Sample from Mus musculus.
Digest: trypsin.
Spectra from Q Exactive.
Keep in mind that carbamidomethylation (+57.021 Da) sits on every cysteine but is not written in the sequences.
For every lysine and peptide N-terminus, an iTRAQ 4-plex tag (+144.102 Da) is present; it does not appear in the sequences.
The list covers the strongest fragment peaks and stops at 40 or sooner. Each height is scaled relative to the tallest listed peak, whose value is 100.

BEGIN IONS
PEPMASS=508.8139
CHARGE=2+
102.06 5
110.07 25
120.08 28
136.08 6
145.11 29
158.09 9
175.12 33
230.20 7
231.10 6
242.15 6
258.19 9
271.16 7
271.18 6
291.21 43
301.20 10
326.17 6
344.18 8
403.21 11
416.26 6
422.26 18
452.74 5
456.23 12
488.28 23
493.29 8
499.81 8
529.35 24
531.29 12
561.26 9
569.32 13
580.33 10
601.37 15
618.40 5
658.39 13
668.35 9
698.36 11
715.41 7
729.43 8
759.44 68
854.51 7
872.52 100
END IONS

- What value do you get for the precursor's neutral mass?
  The m/z less the proton mass (1.00728), all multiplied by 2, is 1015.613 Da.

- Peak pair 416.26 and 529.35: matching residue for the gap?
  The residue mass of leucine or isoleucine (L/I) is 113.08, which matches the gap of 113.09.

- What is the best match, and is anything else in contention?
  LTELQLR (0.99)

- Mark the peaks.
  175.12 y1+; 416.26 y3+; 529.35 y4+; 658.39 y5+; 759.44 y6+; 258.19 b1+; 488.28 b3+; 601.37 b4+; 729.43 b5+; 158.09 y1-NH3+; 271.18 y2-NH3+; 230.20 a1+; 499.81 prec-H2O++; 326.17 TEL-H2O internal; 344.18 TEL internal; 102.06 E immonium; 145.11 tag ion

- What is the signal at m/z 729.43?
  The identity of the m/z 729.43 peak is b5+: the first 5 residues (LTELQ), charge 1+.

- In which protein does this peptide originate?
  Leucine-rich repeat and transmembrane domain-containing protein 2 (Lrtm2, Q8BGX3), residues 118 to 124; number of other genes with the same peptide: 1.

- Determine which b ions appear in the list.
  b1, b3, b4 and b5.

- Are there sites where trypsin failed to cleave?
  No missed sites.